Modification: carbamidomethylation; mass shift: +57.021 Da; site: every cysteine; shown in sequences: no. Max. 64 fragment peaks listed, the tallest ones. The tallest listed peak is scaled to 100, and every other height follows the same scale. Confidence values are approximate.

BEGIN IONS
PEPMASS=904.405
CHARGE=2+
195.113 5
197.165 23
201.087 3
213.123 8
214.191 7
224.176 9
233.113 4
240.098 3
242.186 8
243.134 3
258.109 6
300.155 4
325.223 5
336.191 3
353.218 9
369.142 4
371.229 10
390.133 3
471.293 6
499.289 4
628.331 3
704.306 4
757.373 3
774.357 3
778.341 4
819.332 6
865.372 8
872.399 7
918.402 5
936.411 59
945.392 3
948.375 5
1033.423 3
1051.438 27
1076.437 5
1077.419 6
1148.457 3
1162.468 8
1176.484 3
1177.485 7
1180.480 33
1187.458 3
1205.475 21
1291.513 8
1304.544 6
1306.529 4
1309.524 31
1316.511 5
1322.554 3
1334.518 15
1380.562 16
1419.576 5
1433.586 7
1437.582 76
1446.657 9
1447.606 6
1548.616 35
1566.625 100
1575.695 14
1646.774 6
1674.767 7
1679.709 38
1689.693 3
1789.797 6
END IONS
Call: KIEGAEEDASRMEEVD (very strong)
Modified residues: none | Elemental formula: C72H118N20O32S | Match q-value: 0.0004 | From protein: Heat shock protein 90 (hsp-90, Q18688) | Species: Caenorhabditis elegans | Cleavage: one end was not made by the enzyme
Peak assignments:
| m/z | ion |
|---|---|
| 233.113 | y2 |
| 778.341 | y6 |
| 865.372 | y7 |
| 936.411 | y8 |
| 1051.438 | y9 |
| 1180.480 | y10 |
| 1309.524 | y11 |
| 1380.562 | y12 |
| 1437.582 | y13 |
| 1566.625 | y14 |
| 1679.709 | y15 |
| 242.186 | b2 |
| 371.229 | b3 |
| 499.289 | b5 |
| 628.331 | b6 |
| 757.373 | b7 |
| 872.399 | b8 |
| 1446.657 | b13 |
| 1575.695 | b14 |
| 1674.767 | b15 |
| 918.402 | y8-H2O |
| 1033.423 | y9-H2O |
| 1162.468 | y10-H2O |
| 1291.513 | y11-H2O |
| 1419.576 | y13-H2O |
| 1548.616 | y14-H2O |
| 224.176 | b2-H2O |
| 353.218 | b3-H2O |
| 214.191 | a2 |
| 471.293 | a5 |
| 1646.774 | a15 |
| 201.087 | int AE |
| 240.098 | int EGA-H2O |
| 243.134 | int IE |
| 258.109 | int EGA |
| 300.155 | int IEG |
| 390.133 | int MEE |

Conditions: organism=Caenorhabditis elegans. Recorded for this sample: strain: syp-4::ha(ie29); gfp::cosa-1(meIs8); genotype: HA-tagged SYP-4, GFP-tagged COSA-1; material: meiotic nuclei from germline; time: young adult (48 hours after L1); medium: peptone-enriched nematode growth medium with E. coli OP50; treatment: bait: anti-HA antibody (SYP-4::HA); extract: anti-HA immunoprecipitation, in-gel digestion. The peptides come from proteins digested with chymotrypsin.